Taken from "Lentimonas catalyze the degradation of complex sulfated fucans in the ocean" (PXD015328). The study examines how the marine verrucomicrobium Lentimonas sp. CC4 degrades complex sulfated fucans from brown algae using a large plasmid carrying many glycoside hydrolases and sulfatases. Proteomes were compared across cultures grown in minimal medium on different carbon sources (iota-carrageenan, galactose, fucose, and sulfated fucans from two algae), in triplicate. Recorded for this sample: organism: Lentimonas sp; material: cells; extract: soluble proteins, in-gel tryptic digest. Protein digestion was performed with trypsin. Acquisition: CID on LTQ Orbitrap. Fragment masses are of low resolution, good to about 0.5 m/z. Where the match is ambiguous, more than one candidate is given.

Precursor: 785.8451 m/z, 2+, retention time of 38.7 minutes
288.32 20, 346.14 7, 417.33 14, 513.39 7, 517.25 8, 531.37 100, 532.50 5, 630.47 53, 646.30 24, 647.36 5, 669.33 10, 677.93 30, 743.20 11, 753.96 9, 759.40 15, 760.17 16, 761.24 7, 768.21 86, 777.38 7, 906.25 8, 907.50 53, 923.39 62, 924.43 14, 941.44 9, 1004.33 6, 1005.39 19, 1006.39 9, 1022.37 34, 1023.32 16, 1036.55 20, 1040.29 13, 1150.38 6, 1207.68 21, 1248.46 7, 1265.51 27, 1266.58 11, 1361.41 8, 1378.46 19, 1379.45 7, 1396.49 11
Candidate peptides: {"ESM[+15.9949]GNENYVNEIR": "99%"}
PTMs: oxidation on M3
Chemical formula: C63H99N19O26S
Error: +1.7 ppm
Bonds covered: 8 of 12
Observed mass: 1569.676 Da
Matched peaks: [(288.32, "y2"), (346.14, "b3-H2O"), (417.33, "y3"), (513.39, "y4-H2O"), (517.25, "b5-H2O"), (531.37, "y4"), (532.50, "y4 M+1"), (630.47, "y5"), (646.30, "b6-H2O"), (677.93, "y11(2+)"), (907.50, "y7"), (923.39, "b8-H2O"), (924.43, "b8-H2O M+1"), (941.44, "b8"), (1022.37, "b9-H2O"), (1023.32, "b9-H2O M+1"), (1036.55, "y8"), (1207.68, "y10"), (1265.51, "b11-H2O")]